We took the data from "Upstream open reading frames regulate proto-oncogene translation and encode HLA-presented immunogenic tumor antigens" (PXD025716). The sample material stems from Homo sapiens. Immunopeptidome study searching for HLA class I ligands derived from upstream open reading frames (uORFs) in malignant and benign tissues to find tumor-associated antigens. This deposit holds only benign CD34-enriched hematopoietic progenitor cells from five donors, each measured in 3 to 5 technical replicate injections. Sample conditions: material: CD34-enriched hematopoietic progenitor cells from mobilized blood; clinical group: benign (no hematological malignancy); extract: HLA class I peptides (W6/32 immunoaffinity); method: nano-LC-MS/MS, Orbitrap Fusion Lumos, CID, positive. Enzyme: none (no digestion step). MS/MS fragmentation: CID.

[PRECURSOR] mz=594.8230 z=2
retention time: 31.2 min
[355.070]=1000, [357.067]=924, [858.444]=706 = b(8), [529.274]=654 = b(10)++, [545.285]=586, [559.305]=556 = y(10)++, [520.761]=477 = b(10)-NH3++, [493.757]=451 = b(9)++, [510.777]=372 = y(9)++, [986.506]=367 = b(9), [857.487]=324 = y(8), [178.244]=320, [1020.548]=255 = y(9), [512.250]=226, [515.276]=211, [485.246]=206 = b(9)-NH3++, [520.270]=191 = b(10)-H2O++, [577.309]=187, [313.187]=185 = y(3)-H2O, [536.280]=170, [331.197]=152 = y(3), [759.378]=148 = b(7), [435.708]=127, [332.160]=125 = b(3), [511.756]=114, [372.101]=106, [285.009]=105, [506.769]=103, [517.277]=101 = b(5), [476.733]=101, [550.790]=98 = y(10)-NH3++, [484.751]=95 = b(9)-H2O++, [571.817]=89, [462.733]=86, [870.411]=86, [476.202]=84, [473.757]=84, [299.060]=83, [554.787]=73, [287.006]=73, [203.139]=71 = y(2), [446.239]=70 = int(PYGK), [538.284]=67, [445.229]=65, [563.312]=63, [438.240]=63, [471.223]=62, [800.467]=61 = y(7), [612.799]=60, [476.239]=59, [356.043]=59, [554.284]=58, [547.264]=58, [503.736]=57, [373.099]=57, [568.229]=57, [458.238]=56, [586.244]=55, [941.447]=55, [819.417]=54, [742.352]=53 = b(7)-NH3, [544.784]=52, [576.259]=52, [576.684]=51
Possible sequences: {"APYGKNQVQAL": "confident"}
Modifications: none
Chemical formula: C53H85N15O16
Precursor mass error: +1.3 ppm
Share of listed intensity explained: 48%
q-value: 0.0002
Source protein: DNA polymerase epsilon subunit 2 (POLE2, P56282)
Protein positions: 328-338
Protein's organism: Homo sapiens
Precursor neutral mass: 1187.631 Da
Order not shown by the fragments: N6-Q7